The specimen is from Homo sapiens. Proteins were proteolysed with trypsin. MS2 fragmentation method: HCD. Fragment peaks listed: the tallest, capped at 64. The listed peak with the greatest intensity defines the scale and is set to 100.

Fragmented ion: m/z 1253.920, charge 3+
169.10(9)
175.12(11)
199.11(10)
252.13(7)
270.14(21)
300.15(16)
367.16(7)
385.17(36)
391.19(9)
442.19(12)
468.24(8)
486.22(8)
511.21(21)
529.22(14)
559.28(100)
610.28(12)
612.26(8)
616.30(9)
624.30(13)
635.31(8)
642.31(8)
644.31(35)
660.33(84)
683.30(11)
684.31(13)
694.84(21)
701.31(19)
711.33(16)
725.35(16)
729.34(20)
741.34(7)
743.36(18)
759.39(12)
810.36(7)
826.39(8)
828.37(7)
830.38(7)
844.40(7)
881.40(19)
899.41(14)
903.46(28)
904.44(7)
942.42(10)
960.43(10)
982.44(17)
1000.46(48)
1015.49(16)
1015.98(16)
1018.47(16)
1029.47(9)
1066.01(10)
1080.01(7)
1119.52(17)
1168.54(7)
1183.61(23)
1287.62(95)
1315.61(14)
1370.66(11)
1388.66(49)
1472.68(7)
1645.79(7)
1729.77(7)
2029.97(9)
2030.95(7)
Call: (+42.01)-SATPATDGSATPATDGSVTPATDGSITPATDGSVTPATDR (90%)
Mods: acetylation on the N-terminus | Calculated monoisotopic mass: 3758.7242 Da | Backbone bonds with an ion: 14 of 39 | Protein match: CaM kinase-like vesicle-associated protein (CAMKV, Q8NCB2) | Species: Homo sapiens | Precursor neutral mass: 3758.738 Da
Fragment annotation:
169.10 → int(PA)
175.12 → y1
199.11 → int(TP)
252.13 → int(ATP-H2O)
270.14 → int(ATP)
385.17 → int(PATD)
391.19 → y3
442.19 → int(PATDG)
559.28 → y5
635.31 → y13-H2O++
642.31 → y6-H2O
644.31 → y13++
660.33 → y6
694.84 → y14++
759.39 → y7
903.46 → y9
1000.46 → y10-H2O
1015.49 → y21++
1018.47 → y10
1066.01 → y22++
1119.52 → y11
1287.62 → y13
1370.66 → y14-H2O
1388.66 → y14
1645.79 → y17
1729.77 → y37++
2029.97 → y21